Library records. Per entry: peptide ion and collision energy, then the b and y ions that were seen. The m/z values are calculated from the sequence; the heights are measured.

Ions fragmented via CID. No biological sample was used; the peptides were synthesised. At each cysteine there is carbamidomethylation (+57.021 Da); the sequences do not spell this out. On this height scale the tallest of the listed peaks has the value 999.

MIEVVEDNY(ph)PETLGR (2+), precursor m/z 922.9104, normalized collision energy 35
- 345.224;50 "y3"
- 374.174;120 "b3"
- 446.272;60 "y4"
- 458.202;20 "y7++"
- 473.243;190 "b4"
- 515.224;20 "y8++"
- 572.311;190 "b5"
- 575.315;20 "y5"
- 637.258;20 "y10++"
- 672.367;999 "y6"
- 686.793;40 "y11++"
- 701.354;160 "b6"
- 736.327;100 "y12++"
- 800.848;220 "y13++"
- 816.381;200 "b7"
- 857.390;70 "y14++"
- 915.397;190 "y7"
- 930.424;20 "b8"
- 1029.440;200 "y8"
- 1144.467;370 "y9"
- 1173.453;569 "b9"
- 1270.506;20 "b10"
- 1273.510;460 "y10"
- 1372.578;320 "y11"
- 1399.549;50 "b11"
- 1471.646;110 "y12"
- 1500.596;40 "b12"
- 1600.689;10 "y13"
- 1613.680;140 "b13"
- 1670.702;30 "b14"

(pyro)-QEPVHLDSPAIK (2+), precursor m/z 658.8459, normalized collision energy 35
- 260.197;110 "y2"
- 331.234;40 "y3"
- 338.135;80 "b3"
- 428.287;190 "y4"
- 437.203;30 "b4"
- 440.748;999 "y8++"
- 445.206;10 "b8++"
- 490.282;30 "y9++"
- 493.733;20 "b9++"
- 515.319;809 "y5"
- 538.809;569 "y10++"
- 574.262;799 "b5"
- 630.346;759 "y6"
- 687.346;360 "b6"
- 743.430;979 "y7"
- 802.373;849 "b7"
- 880.489;519 "y8"
- 889.405;250 "b8"
- 979.557;50 "y9"
- 986.458;10 "b9"
- 1057.495;559 "b10"
- 1076.610;20 "y10"
- 1170.579;470 "b11"

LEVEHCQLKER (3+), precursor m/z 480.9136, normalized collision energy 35
- 175.119;10 "y1"
- 216.632;10 "y3++"
- 243.134;190 "b2"
- 304.162;10 "y2"
- 342.202;20 "b3"
- 417.219;40 "y6++"
- 432.257;20 "y3"
- 471.245;30 "b4"
- 485.748;50 "y7++"
- 550.269;160 "y8++"
- 599.803;999 "y9++"
- 608.304;10 "b5"
- 633.811;20 "b10++"
- 664.325;210 "y10++"
- 833.430;20 "y6"

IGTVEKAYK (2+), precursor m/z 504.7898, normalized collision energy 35
- 147.113;38 "y1"
- 171.113;58 "b2"
- 272.160;77 "b3"
- 310.176;96 "y2"
- 369.213;58 "y6++"
- 371.229;19 "b4"
- 381.213;135 "y3"
- 419.737;730 "y7++"
- 431.737;19 "b8++"
- 448.248;999 "y8++"
- 509.308;135 "y4"
- 628.366;38 "b6"
- 638.351;480 "y5"
- 699.404;96 "b7"
- 737.419;327 "y6"
- 838.467;230 "y7"
- 862.467;269 "b8"
- 895.488;327 "y8"

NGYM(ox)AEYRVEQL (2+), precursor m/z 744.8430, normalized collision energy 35
- 260.160;101 "y2"
- 335.135;114 "b3"
- 389.203;76 "y3"
- 468.743;38 "y7++"
- 482.170;126 "b4"
- 488.271;63 "y4"
- 501.211;164 "b8++"
- 550.745;63 "b9++"
- 553.208;51 "b5"
- 577.779;101 "y9++"
- 615.266;278 "b10++"
- 644.373;303 "y5"
- 659.311;164 "y10++"
- 679.296;999 "b11++"
- 682.250;152 "b6"
- 687.822;51 "y11++"
- 807.436;316 "y6"
- 845.313;114 "b7"
- 936.479;202 "y7"
- 1001.415;164 "b8"
- 1007.516;278 "y8"
- 1100.483;367 "b9"
- 1154.551;228 "y9"
- 1229.526;519 "b10"